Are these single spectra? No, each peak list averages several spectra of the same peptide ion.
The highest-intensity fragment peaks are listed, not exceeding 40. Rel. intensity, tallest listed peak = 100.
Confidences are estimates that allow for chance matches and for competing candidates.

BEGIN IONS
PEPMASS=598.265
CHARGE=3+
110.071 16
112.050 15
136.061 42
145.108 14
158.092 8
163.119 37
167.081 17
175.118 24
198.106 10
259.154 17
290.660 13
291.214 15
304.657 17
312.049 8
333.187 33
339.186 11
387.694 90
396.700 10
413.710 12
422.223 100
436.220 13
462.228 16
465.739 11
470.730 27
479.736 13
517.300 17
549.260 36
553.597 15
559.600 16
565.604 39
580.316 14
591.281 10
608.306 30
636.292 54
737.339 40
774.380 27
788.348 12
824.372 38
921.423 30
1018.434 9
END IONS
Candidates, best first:
#1 (+144.10)-RFC(+57.02)PS(+79.97)PSTSSEGTR, probability 99%
Modified residues: an iTRAQ 4-plex tag on the N-terminus, carbamidomethylation on C3 and phosphorylation on S5
Calculated monoisotopic mass: 1791.7733 Da
Bond coverage: 9 of 13
Taxon: Mus musculus
What each peak is:
- y(1), 175.118
- y(3), 333.187
- y(4), 462.228
- y(5), 549.260
- y(6), 636.292
- y(7), 737.339
- y(8), 824.372
- y(9), 921.423
- b(3), 608.306
- b(3)++, 304.657
- y(1)-NH3, 158.092
- b(3)-NH3, 591.281
- b(5)-H3PO4, 774.380
- b(5)-H3PO4++, 387.694
- b(6)-H3PO4++, 436.220
- b(7)-H3PO4++, 479.736
- a(3), 580.316
- precursor-H3PO4+++, 565.604
- intact tag, 145.108

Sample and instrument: Species: Mus musculus. Method used for fragmentation: HCD.